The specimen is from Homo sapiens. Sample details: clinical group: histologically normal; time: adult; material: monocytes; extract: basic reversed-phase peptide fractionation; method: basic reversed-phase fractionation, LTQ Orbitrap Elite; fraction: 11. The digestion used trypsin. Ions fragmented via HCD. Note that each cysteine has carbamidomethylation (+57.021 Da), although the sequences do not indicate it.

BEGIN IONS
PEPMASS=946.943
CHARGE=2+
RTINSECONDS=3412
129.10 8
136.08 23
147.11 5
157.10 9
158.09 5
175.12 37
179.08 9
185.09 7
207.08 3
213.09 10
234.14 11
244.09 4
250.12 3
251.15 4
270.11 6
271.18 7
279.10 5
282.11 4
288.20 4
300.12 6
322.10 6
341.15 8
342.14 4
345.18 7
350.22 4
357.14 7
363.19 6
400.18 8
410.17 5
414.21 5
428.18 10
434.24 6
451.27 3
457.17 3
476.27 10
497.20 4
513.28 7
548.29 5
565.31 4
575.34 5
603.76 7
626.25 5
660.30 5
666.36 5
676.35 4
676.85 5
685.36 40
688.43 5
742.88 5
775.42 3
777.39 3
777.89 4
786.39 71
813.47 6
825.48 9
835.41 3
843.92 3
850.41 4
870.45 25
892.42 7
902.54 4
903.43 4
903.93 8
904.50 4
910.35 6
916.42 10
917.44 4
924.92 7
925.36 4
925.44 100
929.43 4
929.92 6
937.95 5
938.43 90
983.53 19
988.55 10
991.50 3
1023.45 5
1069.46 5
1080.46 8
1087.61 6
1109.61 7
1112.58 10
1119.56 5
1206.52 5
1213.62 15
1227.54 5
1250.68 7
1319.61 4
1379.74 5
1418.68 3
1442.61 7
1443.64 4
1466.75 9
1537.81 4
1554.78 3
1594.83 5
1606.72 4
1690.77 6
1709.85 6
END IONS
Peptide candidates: {"[Carbamyl]-YDSDRTELGFTNYIR": "99%"}
Monoisotopic mass: 1891.8701 Da; Bonds covered: 14 of 14; From protein: Protein disulfide-isomerase A5 (PDIA5, Q14554); Taxon: Homo sapiens; Observed mass: 1891.871 Da
Assignments: 938.43 [precursor-NH3 2+], 786.39 [y13 2+], 685.36 [y11 2+], 175.12 [y1], 870.45 [y7], 136.08 [imm. Y], 983.53 [y8], 1213.62 [y10], 1112.58 [y9], 179.08 [a1], 1466.75 [y12-H2O], 1080.46 [b9], 1442.61 [b12], 271.18 [y2-NH3], 434.24 [y3-NH3], 910.35 [b7], 322.10 [b2], 937.95 [precursor-H2O 2+], 548.29 [y4-NH3], 158.09 [y1-NH3], 742.88 [y12 2+], 676.85 [y11-NH3 2+], 666.36 [y5], 1023.45 [b8], 1227.54 [b10], 288.20 [y2], 565.31 [y4], 777.89 [y13-NH3 2+], 843.92 [y14 2+], 207.08 [b1], 451.27 [y3], 777.39 [y13-H2O 2+]